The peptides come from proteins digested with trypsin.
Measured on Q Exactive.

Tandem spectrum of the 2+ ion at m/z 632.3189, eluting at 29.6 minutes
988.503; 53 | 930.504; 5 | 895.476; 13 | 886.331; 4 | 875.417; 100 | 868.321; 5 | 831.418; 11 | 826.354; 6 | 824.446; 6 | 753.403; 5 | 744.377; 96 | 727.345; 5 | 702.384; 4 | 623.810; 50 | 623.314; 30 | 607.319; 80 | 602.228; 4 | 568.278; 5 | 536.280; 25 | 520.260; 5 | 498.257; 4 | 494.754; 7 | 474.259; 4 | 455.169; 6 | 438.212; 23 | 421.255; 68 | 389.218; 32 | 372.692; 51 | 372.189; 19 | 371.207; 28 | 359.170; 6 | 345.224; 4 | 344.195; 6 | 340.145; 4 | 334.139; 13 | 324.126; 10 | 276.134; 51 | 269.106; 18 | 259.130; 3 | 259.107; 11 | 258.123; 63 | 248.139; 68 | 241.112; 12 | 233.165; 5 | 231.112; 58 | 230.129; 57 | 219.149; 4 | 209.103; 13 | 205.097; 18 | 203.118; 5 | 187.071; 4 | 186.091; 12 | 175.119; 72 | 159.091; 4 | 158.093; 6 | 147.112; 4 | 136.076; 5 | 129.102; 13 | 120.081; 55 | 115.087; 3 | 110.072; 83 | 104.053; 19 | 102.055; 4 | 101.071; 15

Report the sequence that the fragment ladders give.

The precursor's neutral mass is 1262.623 Da, given m/z 632.3189 and charge 2+.

y series, read from the C-terminus, starting from water plus a proton (19.018):
y1 175.119: +156.101 = R
y3 421.255: +246.136 = a gap (could be F + V, in either order)
y4 536.280: +115.025 = D
y5 607.319: +71.039 = A
y6 744.377: +137.058 = H
y7 875.417: +131.040 = M
y8 988.503: +113.086 = L/I
Remaining mass between the last y ion and MH+: 275.13 = a gap (could be F + Q, or K + M(+15.99), in either order)

b ions: N-terminus first, starting mass one proton (1.007):
b2 276.134: +275.127 = a gap (could be F + Q, or K + M(+15.99), in either order)
b3 389.218: +113.084 = L/I
b4 520.260: +131.042 = M

What the steps support is [275.127 Da]LMHAD[246.136 Da]R; they leave the rest open. L is written for L/I.

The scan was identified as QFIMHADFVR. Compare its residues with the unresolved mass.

275.127 = QF (calculated 275.127)
246.136 = FV (calculated 246.137)
The whole peptide comes to 1262.623 Da, against 1262.623 measured.

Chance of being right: 99%
Peaks accounted for: 101.071 a1 | 104.053 immonium M | 110.072 immonium H | 120.081 immonium F | 158.093 y1-NH3 | 175.119 y1 | 187.071 int(AD) | 209.103 int(HA) | 241.112 int(MH-CO) | 248.139 a2 | 258.123 b2-H2O | 259.107 b2-NH3 | 269.106 int(MH) | 276.134 b2 | 334.139 int(ADF) | 340.145 int(MHA) | 371.207 b3-H2O | 372.189 b3-NH3 | 372.692 y6++ | 389.218 b3 | 421.255 y3 | 438.212 y7++ | 455.169 int(MHAD) | 494.754 y8++ | 520.260 b4 | 536.280 y4 | 607.319 y5 | 623.314 precursor-H2O++ | 623.810 precursor-NH3++ | 727.345 y6-NH3 | 744.377 y6 | 826.354 b7-NH3 | 875.417 y7 | 988.503 y8